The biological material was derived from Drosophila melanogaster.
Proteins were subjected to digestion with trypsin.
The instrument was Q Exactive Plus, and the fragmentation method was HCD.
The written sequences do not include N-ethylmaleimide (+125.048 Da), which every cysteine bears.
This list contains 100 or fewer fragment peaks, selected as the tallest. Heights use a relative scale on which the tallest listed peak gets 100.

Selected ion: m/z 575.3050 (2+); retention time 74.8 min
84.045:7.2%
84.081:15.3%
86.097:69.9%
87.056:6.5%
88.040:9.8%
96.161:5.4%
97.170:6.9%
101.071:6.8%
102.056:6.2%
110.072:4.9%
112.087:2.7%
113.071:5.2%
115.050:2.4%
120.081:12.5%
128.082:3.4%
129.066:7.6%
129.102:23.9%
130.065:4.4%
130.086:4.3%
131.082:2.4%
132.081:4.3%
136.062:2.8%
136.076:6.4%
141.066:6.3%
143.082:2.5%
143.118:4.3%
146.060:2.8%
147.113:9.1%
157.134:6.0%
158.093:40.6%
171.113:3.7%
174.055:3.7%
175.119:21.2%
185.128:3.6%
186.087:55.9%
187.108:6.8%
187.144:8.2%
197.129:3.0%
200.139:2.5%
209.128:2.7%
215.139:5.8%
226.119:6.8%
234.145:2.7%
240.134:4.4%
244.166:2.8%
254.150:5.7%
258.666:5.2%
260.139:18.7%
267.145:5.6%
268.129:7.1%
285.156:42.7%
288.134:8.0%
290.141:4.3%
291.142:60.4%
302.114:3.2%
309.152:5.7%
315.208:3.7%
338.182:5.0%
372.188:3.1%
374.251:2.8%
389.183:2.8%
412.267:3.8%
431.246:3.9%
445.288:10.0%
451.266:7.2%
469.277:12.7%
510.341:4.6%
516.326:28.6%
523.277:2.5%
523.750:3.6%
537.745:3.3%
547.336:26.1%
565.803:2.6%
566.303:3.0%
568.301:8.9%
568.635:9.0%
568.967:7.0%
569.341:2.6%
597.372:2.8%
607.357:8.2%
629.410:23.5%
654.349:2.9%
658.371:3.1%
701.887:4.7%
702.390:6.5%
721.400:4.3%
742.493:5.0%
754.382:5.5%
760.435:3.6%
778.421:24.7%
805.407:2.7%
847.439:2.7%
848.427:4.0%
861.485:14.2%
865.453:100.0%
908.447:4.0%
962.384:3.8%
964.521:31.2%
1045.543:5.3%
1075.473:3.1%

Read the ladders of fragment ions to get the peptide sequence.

The uncharged mass of the precursor at m/z 575.3050 (2+) is 1148.595 Da.

Reading from the C-terminal end, the y series starts at water plus a proton (19.018):
y1 175.119: +156.101 = R
y2 338.182: +163.063 = Y
y3 451.266: +113.084 = L/I
y? 607.357: +156.091 = a gap that fits R, or G + V (order open)
y? 721.400: +114.043 = N
y? 778.421: +57.021 = G
y? 865.453: +87.032 = S
y? 964.521: +99.068 = V
Step from the final y ion to the whole peptide (MH+): 185.08 = a gap that fits A + N, or G + Q (order open)

For the b series, read from the N-terminus and start from a proton (1.007):
b2 186.087: +185.080 = a gap that fits A + N, or G + Q (order open)
b3 285.156: +99.069 = V
b4 372.188: +87.032 = S

Together the steps give [gap 185.080]VSGN[gap 156.091]LYR, with each open stretch written as its mass. I and L are not distinguished.

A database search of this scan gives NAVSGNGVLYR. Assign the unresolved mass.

NA weighs 185.080, for the gap of 185.080.
GV weighs 156.090, for the gap of 156.091.
The peptide's calculated mass is 1148.594 Da.

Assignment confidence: 0.99
Peaks accounted for:
mz,ion
86.097,immonium L/I
87.056,a1
112.087,immonium R-NH3
136.076,immonium Y
143.118,int. AV-CO
158.093,a2
171.113,int. AV
175.119,y1
186.087,b2
187.108,int. VS
267.145,b3-H2O
268.129,b3-NH3
285.156,b3
338.182,y2
372.188,b4
451.266,y3
566.303,precursor-H2O^2
607.357,y5
721.400,y6
778.421,y7
847.439,y8-H2O
848.427,y8-NH3
865.453,y8
964.521,y9